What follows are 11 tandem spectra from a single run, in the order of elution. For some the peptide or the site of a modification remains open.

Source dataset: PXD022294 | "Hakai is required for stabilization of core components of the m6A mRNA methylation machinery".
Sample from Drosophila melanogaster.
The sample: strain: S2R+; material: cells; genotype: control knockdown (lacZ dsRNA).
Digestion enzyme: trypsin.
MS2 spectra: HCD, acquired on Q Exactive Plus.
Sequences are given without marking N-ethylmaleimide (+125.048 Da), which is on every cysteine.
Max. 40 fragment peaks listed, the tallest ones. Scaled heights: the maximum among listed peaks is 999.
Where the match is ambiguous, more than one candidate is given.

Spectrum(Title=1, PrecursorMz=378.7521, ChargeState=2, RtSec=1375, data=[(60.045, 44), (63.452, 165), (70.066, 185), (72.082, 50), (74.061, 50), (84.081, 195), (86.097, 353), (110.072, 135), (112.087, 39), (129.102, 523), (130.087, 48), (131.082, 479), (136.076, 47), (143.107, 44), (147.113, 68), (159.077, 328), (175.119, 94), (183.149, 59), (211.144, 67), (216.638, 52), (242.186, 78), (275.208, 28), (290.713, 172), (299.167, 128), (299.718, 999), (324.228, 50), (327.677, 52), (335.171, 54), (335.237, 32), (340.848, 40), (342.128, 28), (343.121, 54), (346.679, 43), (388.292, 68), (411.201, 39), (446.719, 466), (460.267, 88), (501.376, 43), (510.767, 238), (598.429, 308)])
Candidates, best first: {"SAPILKK": "95%"}
Calculated monoisotopic mass: 755.4905 Da
Precursor mass error: -1.2 ppm
Matched peaks:
a1: 60.05
immonium P: 70.07
immonium K-17: 84.08
immonium L/I: 86.10
y1-18: 129.10
y1-17: 130.09
a2: 131.08
y1: 147.11
b2: 159.08
int(PI-28): 183.15
int(PI): 211.14
int(LK): 242.19
y2: 275.21
y5^2: 299.72
int(PIL): 324.23
y6^2: 335.24
y3: 388.29
y4: 501.38
y5: 598.43

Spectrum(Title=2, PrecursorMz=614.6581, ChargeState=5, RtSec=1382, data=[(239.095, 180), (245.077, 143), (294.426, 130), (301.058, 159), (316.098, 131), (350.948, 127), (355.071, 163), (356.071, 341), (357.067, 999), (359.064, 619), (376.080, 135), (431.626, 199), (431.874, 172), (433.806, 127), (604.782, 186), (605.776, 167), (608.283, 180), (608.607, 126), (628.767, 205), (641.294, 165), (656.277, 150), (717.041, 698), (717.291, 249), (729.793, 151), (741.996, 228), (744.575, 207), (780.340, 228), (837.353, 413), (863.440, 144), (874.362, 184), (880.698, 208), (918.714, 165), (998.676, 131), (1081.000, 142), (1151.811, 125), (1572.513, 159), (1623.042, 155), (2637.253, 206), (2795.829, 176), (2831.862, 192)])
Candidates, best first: not identified

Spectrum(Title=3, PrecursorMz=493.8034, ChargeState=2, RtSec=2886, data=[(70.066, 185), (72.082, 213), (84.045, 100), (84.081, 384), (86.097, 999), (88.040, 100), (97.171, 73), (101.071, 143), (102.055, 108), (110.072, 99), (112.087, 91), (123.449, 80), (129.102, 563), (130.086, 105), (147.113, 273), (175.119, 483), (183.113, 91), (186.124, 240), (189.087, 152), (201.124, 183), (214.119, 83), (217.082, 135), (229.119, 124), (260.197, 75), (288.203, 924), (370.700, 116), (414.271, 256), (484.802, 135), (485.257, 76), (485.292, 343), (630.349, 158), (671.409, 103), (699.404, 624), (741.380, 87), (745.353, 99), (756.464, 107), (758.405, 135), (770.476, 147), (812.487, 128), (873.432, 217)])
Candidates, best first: unidentified

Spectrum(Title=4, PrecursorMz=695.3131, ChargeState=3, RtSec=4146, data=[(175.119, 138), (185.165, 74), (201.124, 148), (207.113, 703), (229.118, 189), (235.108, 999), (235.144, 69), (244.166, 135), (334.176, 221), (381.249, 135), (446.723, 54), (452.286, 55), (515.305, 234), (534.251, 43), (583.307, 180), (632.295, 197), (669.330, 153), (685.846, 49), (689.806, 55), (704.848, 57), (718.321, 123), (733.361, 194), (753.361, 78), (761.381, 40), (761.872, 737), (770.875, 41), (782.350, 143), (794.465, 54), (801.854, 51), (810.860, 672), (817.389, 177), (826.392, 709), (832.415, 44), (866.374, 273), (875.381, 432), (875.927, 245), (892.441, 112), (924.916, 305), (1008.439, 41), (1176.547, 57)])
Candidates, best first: unidentified

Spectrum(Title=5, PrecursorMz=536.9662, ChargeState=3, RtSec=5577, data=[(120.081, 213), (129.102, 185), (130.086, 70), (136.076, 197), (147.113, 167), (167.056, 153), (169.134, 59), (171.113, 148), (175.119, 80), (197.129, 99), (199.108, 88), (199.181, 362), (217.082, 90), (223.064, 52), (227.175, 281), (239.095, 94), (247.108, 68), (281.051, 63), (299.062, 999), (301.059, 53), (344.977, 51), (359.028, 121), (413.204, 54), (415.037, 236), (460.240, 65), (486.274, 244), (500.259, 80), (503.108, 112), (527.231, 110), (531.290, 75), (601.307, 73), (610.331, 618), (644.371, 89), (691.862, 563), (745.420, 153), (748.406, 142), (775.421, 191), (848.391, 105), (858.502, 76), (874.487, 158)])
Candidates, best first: {"ILYPGRPEVPPSQR": "75%"}
Matched peaks:
immonium Y: 136.08
y1: 175.12
a2: 199.18
b2: 227.18
precursor-17^3: 531.29
y11^2: 610.33
y12^2: 691.86
y13^2: 748.41

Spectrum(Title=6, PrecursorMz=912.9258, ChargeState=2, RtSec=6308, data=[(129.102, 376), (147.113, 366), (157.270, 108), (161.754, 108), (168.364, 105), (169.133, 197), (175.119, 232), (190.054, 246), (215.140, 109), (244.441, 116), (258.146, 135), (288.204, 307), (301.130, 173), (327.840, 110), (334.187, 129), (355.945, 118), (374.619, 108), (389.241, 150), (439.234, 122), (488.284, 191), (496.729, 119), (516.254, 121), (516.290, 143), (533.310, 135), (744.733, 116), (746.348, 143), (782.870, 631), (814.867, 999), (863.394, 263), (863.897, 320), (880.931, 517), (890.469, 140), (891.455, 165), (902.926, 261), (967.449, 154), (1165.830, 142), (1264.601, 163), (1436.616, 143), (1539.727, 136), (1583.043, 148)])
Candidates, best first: not identified

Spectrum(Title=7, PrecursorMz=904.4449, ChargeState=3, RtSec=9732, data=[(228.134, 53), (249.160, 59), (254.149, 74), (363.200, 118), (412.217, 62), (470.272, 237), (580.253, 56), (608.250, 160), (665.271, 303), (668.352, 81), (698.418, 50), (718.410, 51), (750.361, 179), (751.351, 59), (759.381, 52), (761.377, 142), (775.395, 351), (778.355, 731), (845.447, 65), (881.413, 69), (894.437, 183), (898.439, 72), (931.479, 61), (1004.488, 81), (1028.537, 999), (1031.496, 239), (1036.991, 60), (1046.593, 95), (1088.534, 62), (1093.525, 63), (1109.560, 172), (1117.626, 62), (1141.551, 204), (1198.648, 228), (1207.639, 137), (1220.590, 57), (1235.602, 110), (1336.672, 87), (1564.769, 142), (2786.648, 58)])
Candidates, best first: no reliable match

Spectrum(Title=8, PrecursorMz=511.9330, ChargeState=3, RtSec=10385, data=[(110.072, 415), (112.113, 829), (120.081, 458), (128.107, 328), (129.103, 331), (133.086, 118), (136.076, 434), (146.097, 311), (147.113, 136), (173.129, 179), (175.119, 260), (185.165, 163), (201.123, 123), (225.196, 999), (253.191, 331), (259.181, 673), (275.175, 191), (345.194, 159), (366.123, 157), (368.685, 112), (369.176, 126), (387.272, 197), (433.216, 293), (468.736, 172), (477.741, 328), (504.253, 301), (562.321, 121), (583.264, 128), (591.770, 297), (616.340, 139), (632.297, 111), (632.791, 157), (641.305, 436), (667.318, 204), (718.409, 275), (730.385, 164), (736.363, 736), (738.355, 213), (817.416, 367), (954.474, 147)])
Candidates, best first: none found

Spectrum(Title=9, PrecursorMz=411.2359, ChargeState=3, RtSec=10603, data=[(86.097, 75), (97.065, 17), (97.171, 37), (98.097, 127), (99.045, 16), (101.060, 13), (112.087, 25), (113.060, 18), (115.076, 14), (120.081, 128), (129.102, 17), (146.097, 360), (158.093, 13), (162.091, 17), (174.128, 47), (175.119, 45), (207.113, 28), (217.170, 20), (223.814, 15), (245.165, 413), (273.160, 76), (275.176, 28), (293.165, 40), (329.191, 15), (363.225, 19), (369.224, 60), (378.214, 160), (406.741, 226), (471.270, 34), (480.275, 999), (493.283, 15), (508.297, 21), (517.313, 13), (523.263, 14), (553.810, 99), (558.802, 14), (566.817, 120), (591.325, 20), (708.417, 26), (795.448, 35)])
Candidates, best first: unknown

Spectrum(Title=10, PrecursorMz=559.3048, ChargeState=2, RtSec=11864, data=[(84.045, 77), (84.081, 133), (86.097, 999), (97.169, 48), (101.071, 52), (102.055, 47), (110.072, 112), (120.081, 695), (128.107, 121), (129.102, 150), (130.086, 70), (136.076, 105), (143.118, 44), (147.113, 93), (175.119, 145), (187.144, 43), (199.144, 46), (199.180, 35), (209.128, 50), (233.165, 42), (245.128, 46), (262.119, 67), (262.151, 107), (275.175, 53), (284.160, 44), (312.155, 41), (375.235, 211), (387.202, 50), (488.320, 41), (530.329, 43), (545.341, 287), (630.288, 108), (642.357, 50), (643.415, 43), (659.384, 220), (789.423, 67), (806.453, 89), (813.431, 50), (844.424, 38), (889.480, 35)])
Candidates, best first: unknown

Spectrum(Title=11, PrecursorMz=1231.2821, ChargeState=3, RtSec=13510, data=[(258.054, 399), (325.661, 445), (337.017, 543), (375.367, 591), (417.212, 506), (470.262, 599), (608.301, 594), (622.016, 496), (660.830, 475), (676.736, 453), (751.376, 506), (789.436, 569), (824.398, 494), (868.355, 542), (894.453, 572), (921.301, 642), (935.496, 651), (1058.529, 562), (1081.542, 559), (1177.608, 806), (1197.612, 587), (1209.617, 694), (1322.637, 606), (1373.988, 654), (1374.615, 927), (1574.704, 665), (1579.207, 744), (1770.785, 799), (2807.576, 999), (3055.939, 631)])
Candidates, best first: not identified